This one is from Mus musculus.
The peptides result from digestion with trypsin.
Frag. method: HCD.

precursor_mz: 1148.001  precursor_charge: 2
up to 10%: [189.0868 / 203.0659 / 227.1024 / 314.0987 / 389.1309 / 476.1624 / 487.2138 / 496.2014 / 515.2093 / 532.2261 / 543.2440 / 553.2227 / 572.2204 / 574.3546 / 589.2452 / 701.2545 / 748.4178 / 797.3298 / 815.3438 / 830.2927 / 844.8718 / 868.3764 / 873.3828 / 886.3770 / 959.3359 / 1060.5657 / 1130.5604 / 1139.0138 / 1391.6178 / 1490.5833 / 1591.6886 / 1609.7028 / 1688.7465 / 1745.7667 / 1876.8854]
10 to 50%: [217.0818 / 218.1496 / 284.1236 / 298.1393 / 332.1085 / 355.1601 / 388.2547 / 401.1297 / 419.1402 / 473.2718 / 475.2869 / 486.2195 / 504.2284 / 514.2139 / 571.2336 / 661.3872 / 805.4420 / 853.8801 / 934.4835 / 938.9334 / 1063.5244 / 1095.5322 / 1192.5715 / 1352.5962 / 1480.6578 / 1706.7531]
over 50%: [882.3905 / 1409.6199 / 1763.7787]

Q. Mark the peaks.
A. y2+ 218.1496 | y4+ 388.2547 | y5+ 475.2869 | y6+ 574.3546 | y7+ 661.3872 | y8+ 748.4178 | y9+ 805.4420 | y10+ 934.4835 | y11+ 1063.5244 | y12+ 1192.5715 | y13+ 1352.5962 | y14+ 1409.6199 | y15+ 1480.6578 | y16+ 1609.7028 | y17+ 1706.7531 | y17++ 853.8801 | y18+ 1763.7787 | y18++ 882.3905 | y19++ 938.9334 | b2+ 217.0818 | b3+ 332.1085 | b4+ 419.1402 | b5+ 532.2261 | b6+ 589.2452 | b8+ 815.3438 | b9+ 886.3770 | y14-H2O+ 1391.6178 | y16-H2O+ 1591.6886 | y17-H2O+ 1688.7465 | y17-H2O++ 844.8718 | y18-H2O+ 1745.7667 | y18-H2O++ 873.3828 | b3-H2O+ 314.0987 | b4-H2O+ 401.1297 | b5-H2O+ 514.2139 | b6-H2O+ 571.2336 | b8-H2O+ 797.3298 | a2+ 189.0868 | a5+ 504.2284 | int DS 203.0659 | int PE 227.1024 | int GPE 284.1236 | int PEA 298.1393 | int GPEA 355.1601

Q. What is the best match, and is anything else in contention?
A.
1) SEDSIGPEAGC[Carbamidomethyl]EEEGSSVSGLAK | 99%

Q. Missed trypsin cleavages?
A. Missed sites: 0.

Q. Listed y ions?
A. y2, y4, y5, y6, y7, y8, y9, y10, y11, y12, y13, y14, y15, y16, y17, y18 and y19.